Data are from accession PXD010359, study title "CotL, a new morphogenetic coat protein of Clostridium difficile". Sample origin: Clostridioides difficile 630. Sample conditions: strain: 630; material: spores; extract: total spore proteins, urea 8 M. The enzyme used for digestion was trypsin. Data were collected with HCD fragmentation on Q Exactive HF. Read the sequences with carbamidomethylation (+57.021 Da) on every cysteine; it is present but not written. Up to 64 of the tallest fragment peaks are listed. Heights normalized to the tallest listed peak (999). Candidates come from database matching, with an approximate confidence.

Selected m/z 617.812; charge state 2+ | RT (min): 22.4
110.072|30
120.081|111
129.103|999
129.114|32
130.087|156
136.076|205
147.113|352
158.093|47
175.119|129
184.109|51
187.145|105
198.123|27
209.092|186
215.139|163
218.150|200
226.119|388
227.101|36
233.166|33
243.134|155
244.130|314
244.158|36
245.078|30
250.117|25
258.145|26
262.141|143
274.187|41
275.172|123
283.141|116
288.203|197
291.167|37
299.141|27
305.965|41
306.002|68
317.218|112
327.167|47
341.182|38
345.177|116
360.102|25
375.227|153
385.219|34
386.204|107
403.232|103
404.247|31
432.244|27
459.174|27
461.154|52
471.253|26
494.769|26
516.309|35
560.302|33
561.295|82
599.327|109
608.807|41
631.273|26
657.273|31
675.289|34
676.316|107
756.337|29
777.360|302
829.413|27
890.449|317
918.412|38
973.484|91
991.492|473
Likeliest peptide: DKTLTDEDVAK - secure, 99%
Theoretical neutral mass: 1233.6089 Da; Share of listed intensity explained: 63%; Cleavages seen: 10 of 10; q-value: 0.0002; Protein match: Phenylalanine--tRNA ligase beta subunit (pheT, Q189P6); Measured neutral mass: 1233.609 Da; Order not fixed by the main ion series: none
Identified fragments:
| m/z | ion |
|---|---|
| 129.103 | y1-H2O |
| 130.087 | y1-NH3 |
| 147.113 | y1 |
| 187.145 | internal TL-CO |
| 215.139 | internal TL |
| 218.150 | y2 |
| 226.119 | b2-H2O |
| 227.101 | b2-NH3 |
| 244.130 | b2 |
| 245.078 | internal DE |
| 317.218 | y3 |
| 327.167 | b3-H2O |
| 345.177 | b3 |
| 360.102 | internal DED |
| 432.244 | y4 |
| 459.174 | internal DEDV |
| 461.154 | internal TDED |
| 560.302 | y10^2 |
| 561.295 | y5 |
| 608.807 | parent-H2O^2 |
| 676.316 | y6 |
| 777.360 | y7 |
| 890.449 | y8 |
| 918.412 | b8 |
| 973.484 | y9-H2O |
| 991.492 | y9 |